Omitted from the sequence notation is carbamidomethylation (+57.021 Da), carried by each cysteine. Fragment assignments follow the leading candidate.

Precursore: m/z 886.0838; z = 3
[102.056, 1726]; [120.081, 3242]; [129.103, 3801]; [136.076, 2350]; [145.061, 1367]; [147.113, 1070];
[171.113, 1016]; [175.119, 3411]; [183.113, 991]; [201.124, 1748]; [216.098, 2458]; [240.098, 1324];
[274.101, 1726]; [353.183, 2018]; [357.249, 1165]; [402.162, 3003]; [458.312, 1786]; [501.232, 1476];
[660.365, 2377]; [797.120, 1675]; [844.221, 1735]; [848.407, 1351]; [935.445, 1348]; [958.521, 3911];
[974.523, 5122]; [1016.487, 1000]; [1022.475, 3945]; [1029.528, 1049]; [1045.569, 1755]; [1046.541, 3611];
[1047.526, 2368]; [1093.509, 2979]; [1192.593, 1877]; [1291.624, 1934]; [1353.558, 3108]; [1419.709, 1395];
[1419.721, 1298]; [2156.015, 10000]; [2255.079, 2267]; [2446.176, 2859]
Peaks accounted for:
y20 2156.015
y10 974.523
y1 175.119
b4 402.162
y6 660.365
imm. Y 136.076
y21 2255.079
y13 1291.624
y4 458.312
y11 1045.569
VT internal 201.124
imm. E 102.056
b3 274.101
b5 501.232
b2 145.061
y14 1419.721
VA internal 171.113
VT-H2O internal 183.113
Top candidate: SGEQVTEEYDVKDMAGGSLSDVAIR
Probability correct: 90%
Mods: none
Chemical formula: C110H178N30O44S
Monoisotopic mass: 2655.2334 Da
Precursor error: -1.4 ppm
Bonds covered: 11 of 24
Protein: Golgi/lysosome glycoprotein 1 (Tb08.26N11.310, Q581Z5)
Protein positions: 102-126
Order not fixed by the main ion series: S1-G2, T6-V11, D13-M14, G16-L19, S20-D21, V22-I24

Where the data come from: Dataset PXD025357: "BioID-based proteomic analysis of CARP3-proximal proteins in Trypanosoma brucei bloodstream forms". The sample was obtained from Trypanosoma brucei. Experimental condition: material: cells; time: bloodstream form. Digested with trypsin. Measurements were performed with Q Exactive as the instrument. Fragment peaks have been charge-reduced to 1+ wherever their charge could be determined.